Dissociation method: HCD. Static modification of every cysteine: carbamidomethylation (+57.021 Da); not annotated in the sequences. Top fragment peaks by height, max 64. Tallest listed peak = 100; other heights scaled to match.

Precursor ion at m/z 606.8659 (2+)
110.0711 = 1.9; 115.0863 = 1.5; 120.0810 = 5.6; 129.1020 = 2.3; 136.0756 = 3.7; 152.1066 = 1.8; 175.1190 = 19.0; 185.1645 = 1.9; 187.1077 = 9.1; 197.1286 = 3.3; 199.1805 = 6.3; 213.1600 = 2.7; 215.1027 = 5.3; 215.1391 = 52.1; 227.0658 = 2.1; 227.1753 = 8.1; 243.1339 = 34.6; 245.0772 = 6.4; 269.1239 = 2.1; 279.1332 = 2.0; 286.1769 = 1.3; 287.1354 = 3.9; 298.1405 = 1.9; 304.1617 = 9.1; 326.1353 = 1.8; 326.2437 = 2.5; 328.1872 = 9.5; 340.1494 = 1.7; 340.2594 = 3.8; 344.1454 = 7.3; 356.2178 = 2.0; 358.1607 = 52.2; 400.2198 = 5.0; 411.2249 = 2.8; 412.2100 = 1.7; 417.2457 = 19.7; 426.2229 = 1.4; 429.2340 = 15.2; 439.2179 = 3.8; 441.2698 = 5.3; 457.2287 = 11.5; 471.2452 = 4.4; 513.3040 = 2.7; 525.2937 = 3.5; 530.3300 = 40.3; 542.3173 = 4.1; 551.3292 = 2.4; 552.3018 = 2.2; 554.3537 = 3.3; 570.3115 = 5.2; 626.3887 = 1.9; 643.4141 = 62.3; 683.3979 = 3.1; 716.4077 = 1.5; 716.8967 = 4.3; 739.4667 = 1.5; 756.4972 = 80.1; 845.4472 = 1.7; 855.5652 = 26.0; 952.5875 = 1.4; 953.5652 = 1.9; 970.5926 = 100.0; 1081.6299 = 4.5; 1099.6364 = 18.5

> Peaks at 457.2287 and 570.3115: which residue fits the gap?
The gap equals 113.0828 and corresponds to leucine or isoleucine (L/I), which has a residue mass of 113.0841.

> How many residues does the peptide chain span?
10 amino acid residues.

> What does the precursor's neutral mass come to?
1211.717 Da = 2 × (m/z − 1.00728).

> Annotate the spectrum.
[(175.1190, "y1 +R"), (304.1617, "y2 +E"), (417.2457, "y3 +L"), (530.3300, "y4 +L"), (643.4141, "y5 +L"), (756.4972, "y6 +L"), (855.5652, "y7 +V"), (970.5926, "y8 +D"), (1099.6364, "y9 +E"), (243.1339, "b2 +LE"), (358.1607, "b3 +D"), (457.2287, "b4 +V"), (570.3115, "b5 +L"), (683.3979, "b6 +L"), (287.1354, "y2-NH3"), (400.2198, "y3-NH3"), (513.3040, "y4-NH3"), (626.3887, "y5-NH3"), (739.4667, "y6-NH3"), (952.5875, "y8-H2O"), (953.5652, "y8-NH3"), (1081.6299, "y9-H2O"), (340.1494, "b3-H2O"), (439.2179, "b4-H2O"), (552.3018, "b5-H2O"), (215.1391, "a2"), (429.2340, "a4"), (542.3173, "a5"), (185.1645, "int. VL-CO"), (187.1077, "int. DV-CO"), (199.1805, "int. LL-CO"), (213.1600, "int. VL"), (215.1027, "int. DV"), (227.0658, "int. ED-H2O"), (227.1753, "int. LL"), (245.0772, "int. ED"), (326.1353, "int. EDV-H2O"), (326.2437, "int. VLL"), (328.1872, "int. DVL"), (340.2594, "int. LLL"), (344.1454, "int. EDV"), (356.2178, "int. LLE"), (441.2698, "int. DVLL")]

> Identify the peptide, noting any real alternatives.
{"LEDVLLLLER": "confident, 99%"}

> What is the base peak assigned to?
The peak at m/z 970.5926 comes from y8, that is, the last 8 residues (DVLLLLER), charge 1+.

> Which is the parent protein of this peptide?
Uronyl 2-sulfotransferase (UST, Q9Y2C2), residues 287 to 296.